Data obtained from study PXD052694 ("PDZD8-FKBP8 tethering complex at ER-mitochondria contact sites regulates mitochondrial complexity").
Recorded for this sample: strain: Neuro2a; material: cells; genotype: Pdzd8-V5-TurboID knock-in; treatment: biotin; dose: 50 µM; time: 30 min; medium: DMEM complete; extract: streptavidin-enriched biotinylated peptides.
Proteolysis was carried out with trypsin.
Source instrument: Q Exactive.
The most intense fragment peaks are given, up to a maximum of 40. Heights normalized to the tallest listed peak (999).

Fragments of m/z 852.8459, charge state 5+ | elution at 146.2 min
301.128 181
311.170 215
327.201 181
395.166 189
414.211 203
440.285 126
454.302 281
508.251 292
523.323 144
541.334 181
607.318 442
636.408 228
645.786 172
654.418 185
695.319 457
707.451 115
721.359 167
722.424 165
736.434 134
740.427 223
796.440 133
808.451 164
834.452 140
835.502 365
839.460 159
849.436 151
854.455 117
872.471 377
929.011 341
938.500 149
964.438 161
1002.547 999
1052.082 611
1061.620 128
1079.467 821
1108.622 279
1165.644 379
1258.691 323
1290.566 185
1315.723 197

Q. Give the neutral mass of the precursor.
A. 4259.193 Da, which is the difference m/z − 1.00728 multiplied by 5.

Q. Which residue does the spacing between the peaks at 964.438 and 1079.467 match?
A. Peak-to-peak difference 115.029; matches aspartate (D), residue mass 115.027.

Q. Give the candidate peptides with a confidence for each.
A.
  DAAHLVNQDDPNVLEIWNLVFIQYNRESDGVLKPLPK: very strong, 99%

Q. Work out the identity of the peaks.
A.
y17++ 1002.547
b10 1079.467
y18++ 1052.082
b13++ 695.319
b6 607.318
y20++ 1165.644
y15++ 872.471
y16++ 929.011
y21++ 1258.691
b5 508.251
y4 454.302
y19++ 1108.622
PNV internal 311.170
IWN internal 414.211
b4 395.166
b12 1290.566
WN internal 301.128
LVN internal 327.201
b12++ 645.786
b7 721.359
b9 964.438
y21+++ 839.460

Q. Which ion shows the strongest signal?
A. m/z 1002.547 is due to y17++, that is, the last 17 residues (FIQYNRESDGVLKPLPK), charge 2+.

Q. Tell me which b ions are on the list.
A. b4, b5, b6, b7, b9, b10, b12 and b13.

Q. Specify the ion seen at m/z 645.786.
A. Ion: b12++. m/z: 645.786. Corresponds to the first 12 residues (DAAHLVNQDDPN), charge 2+.

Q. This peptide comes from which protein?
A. Alanine--tRNA ligase, cytoplasmic (Aars1, Q8BGQ7), residues 199 to 235.